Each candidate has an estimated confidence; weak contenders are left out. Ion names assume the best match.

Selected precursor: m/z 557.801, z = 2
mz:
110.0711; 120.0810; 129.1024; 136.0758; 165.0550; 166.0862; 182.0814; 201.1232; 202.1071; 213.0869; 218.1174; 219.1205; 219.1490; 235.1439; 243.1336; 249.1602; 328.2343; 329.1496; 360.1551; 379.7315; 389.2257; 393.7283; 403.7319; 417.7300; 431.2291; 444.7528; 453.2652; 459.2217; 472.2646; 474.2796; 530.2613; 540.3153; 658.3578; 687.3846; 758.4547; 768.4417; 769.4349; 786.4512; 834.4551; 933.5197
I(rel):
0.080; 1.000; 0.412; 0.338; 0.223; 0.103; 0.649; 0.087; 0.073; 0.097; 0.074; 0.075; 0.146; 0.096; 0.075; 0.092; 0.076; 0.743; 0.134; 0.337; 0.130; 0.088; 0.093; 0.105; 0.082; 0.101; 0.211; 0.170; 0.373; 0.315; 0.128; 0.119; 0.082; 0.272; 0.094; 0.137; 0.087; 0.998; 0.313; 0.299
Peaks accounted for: {"y1+": 182.08, "y2+": 329.15, "b3+": 328.23, "b5+": 540.32, "b6+": 687.38, "b7+": 786.45, "b7++": 393.73, "b8+": 933.52, "b7-H2O+": 768.44, "a7+": 758.45, "internal PD": 213.09, "internal PDF": 360.16, "internal PDFV": 459.22, "imm F": 120.08, "imm Y": 136.08}
Match: KKAPDFVFY, probability 99%
Modified residues: none; Molecular formula: C56H79N11O13; Matched intensity: 57%; Backbone bonds with an ion: 5 of 8; Neutral mass: 1113.587 Da; Residues the ladder does not order: K1-A3, P4-D5

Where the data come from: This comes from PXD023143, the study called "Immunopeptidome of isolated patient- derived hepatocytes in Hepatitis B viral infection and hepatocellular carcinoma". Organism: Homo sapiens. The sample: extract: HLA-I bound peptides (immunoprecipitation). There was no protease digestion in this experiment. Data were collected with HCD fragmentation on Orbitrap Fusion Lumos.